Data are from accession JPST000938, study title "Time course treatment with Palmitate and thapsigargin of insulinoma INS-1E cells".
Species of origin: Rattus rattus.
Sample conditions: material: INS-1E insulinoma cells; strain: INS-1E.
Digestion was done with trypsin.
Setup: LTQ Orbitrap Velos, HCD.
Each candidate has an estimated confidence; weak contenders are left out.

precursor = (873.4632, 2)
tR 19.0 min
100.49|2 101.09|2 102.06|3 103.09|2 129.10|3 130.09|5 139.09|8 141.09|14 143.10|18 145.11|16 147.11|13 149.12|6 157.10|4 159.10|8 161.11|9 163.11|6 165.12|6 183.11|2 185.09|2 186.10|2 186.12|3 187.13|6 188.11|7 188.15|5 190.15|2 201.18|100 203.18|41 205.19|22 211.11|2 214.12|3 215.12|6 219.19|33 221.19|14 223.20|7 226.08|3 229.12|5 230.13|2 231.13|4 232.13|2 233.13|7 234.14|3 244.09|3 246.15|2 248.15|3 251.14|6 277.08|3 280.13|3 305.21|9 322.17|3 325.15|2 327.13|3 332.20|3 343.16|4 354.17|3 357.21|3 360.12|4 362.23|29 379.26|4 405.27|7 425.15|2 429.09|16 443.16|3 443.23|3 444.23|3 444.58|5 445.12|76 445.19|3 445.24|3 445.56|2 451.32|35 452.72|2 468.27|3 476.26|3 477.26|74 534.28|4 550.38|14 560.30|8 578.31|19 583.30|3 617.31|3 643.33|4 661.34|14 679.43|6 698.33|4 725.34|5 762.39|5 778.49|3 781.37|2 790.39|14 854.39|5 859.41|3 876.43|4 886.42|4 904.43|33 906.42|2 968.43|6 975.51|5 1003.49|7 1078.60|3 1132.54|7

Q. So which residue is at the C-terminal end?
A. Lysine [K].

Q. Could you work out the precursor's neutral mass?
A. 1744.912 Da [(m/z − 1.00728) × 2].

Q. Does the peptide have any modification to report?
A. Yes. The peptide carries the following: an iTRAQ 8-plex tag on the N-terminus, oxidation on M4 and an iTRAQ 8-plex tag on K10.

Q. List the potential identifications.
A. [iTRAQ8plex]-GDTM[Oxidation]ENVEVK[iTRAQ8plex]
How sure: 99%

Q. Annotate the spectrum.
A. 477.26 is b2, 451.32 is y1, 904.43 is b6-64, 362.23 is b1, 578.31 is b3, 790.39 is b5-64, 661.34 is b4-64, 550.38 is y2, 305.21 is intact tag, 560.30 is b3-18, 1132.54 is b8-64, 1003.49 is b7-64, 679.43 is y3, 968.43 is b6, 725.34 is b4, 854.39 is b5, 343.16 is ENV internal, 102.06 is imm. E, 778.49 is y4, 325.15 is ENV-18 internal